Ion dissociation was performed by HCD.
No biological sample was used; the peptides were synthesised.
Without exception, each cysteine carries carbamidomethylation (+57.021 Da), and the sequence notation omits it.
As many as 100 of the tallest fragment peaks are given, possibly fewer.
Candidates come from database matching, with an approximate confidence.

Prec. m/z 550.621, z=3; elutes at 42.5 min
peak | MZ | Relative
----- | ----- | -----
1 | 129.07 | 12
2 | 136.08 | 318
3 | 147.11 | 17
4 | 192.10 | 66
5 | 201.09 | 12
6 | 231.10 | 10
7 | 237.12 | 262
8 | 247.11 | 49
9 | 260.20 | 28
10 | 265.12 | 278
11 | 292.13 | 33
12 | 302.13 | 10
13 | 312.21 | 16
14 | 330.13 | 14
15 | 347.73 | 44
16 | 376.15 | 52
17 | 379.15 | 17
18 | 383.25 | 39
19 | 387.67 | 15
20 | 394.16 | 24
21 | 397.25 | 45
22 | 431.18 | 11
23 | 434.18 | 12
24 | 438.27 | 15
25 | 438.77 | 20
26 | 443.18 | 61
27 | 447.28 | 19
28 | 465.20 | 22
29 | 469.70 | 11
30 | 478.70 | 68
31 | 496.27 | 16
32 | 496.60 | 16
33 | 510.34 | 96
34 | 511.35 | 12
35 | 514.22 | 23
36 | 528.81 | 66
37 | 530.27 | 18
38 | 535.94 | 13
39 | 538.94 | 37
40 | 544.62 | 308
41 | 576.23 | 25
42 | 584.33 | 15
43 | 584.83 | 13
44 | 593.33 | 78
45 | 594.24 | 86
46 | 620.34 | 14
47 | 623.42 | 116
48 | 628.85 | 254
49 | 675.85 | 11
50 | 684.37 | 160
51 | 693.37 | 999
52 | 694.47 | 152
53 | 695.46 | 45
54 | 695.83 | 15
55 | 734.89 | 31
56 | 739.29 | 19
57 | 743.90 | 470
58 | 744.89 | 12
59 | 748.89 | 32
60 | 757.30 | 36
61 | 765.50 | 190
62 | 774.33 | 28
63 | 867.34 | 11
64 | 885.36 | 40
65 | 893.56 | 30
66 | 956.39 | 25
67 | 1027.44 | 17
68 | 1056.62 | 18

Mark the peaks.
y(1) 147.11; y(2) 260.20; y(3) 397.25; y(4) 510.34; y(5) 623.42; y(5)++ 312.21; y(6) 694.47; y(6)++ 347.73; y(7) 765.50; y(7)++ 383.25; y(8) 893.56; y(8)++ 447.28; y(9) 1056.62; y(9)++ 528.81; y(10)++ 593.33; y(11)++ 628.85; y(12)++ 693.37; y(13)++ 743.90; y(13)+++ 496.27; b(2) 265.12; b(3) 394.16; b(4) 465.20; b(5) 594.24; b(6) 757.30; b(7) 885.36; b(8) 956.39; b(9) 1027.44; b(12)++ 695.83; y(8)-NH3++ 438.77; y(10)-H2O++ 584.33; y(10)-NH3++ 584.83; y(11)-NH3++ 620.34; y(12)-H2O++ 684.37; y(13)-H2O++ 734.89; b(2)-H2O 247.11; b(3)-H2O 376.15; b(5)-H2O 576.23; b(6)-H2O 739.29; b(7)-H2O 867.34; a(2) 237.12; precursor-H2O+++ 544.62; int. EA 201.09; int. TE 231.10; int. YQ 292.13; int. TEA 302.13; int. EAE 330.13; int. TEAE 431.18; imm. Y 136.08; y(13)+++ iso1 496.60

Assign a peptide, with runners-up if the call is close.
1. YTEAEYQAAILHLK (99%)